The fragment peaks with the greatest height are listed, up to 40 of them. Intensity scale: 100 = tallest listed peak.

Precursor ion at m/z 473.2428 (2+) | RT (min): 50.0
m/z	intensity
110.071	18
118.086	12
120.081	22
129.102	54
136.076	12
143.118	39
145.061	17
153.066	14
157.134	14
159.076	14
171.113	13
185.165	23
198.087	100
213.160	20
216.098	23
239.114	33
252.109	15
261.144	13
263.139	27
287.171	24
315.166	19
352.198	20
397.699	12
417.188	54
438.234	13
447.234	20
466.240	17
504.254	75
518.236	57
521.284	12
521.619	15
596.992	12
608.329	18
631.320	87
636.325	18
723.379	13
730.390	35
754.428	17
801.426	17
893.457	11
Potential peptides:
1. GSAVITHNF (confidence 0.99)
Chemical formula: C42H64N12O13; Precursor error: -0.6 ppm; From protein: Aquaporin-1 (AQP1, P29972); Species: Homo sapiens; Residues the ladder does not order: G1-S2, H7-F9
Peak assignments: 198.087 (b3-H2O), 631.320 (y5), 518.236 (y4), 417.188 (y3), 143.118 (int AV-CO), 730.390 (y6), 239.114 (int TH), 287.171 (a4), 185.165 (int VI-CO), 216.098 (b3), 120.081 (F immonium), 213.160 (int VI), 352.198 (int ITH), 315.166 (b4), 110.071 (H immonium), 145.061 (b2), 801.426 (y7), 466.240 (int ITHN), 252.109 (int HN), 159.076 (int SA), 171.113 (int AV)

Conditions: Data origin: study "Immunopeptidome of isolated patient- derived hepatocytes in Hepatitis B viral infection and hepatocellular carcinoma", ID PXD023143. The origin of the sample is Homo sapiens. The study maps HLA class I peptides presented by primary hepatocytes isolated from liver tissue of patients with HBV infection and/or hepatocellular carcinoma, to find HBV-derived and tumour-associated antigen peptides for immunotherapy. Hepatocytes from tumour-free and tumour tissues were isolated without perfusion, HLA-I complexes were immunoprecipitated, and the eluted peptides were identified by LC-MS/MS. Sample conditions: extract: HLA-I bound peptides (immunoprecipitation). These peptides were analyzed without prior protease digestion. Acquisition: HCD on Orbitrap Fusion Lumos.